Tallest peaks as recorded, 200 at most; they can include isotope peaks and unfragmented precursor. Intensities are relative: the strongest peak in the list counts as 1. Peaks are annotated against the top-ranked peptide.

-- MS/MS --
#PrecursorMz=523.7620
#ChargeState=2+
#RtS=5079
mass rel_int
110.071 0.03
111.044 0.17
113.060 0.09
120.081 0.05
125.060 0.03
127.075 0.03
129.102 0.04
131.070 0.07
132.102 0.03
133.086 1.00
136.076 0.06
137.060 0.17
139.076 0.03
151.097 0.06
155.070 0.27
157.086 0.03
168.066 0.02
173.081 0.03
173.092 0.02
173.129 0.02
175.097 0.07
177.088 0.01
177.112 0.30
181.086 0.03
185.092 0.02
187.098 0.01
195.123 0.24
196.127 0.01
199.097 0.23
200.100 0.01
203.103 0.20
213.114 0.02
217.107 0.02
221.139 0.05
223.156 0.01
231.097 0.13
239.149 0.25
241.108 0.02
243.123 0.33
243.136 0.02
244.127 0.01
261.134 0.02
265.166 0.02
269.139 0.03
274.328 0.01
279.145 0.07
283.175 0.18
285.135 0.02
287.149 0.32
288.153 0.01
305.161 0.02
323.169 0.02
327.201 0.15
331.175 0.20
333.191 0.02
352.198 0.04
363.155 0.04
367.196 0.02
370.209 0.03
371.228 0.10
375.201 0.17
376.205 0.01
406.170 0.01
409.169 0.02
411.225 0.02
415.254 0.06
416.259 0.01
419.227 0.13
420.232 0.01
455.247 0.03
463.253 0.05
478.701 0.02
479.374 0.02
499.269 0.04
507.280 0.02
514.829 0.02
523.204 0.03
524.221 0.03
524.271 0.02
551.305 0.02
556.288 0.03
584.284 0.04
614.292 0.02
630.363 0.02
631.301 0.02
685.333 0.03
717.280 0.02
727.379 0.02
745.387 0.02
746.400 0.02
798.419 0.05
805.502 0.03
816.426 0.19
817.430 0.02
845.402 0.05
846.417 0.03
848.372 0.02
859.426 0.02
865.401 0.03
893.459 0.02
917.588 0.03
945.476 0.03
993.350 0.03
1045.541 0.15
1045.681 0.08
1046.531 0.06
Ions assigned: immonium H (110.071) | immonium F (120.081) | y1 (132.102) | a2 (203.103) | b2 (231.097) | y3-H2O (352.198) | y3 (370.209) | y4-H2O (499.269) | y5 (630.363) | y6-H2O (727.379) | y6 (745.387) | y7-H2O (798.419) | y7 (816.426) | y7 isotope (817.430) | y8 (945.476)
Shortlist:
#1 TEADLFHTI (prob. 90%)
Precursor error: +1.4 ppm
Source protein: CCR4-NOT transcription complex subunit 1 (CNOT1, A5YKK6)
Species: Homo sapiens
Order not fixed by the main ion series: L5-F6, H7-T8

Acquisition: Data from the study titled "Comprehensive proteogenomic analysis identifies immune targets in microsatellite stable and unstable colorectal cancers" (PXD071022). Sample origin: Homo sapiens. Sample conditions: material: primary tumor tissue (large intestine); clinical group: mucinous adenocarcinoma; extract: HLA class I peptides (W6/32 immunoprecipitation). The workflow contained no protease digestion step. These spectra were measured on Orbitrap Ascend.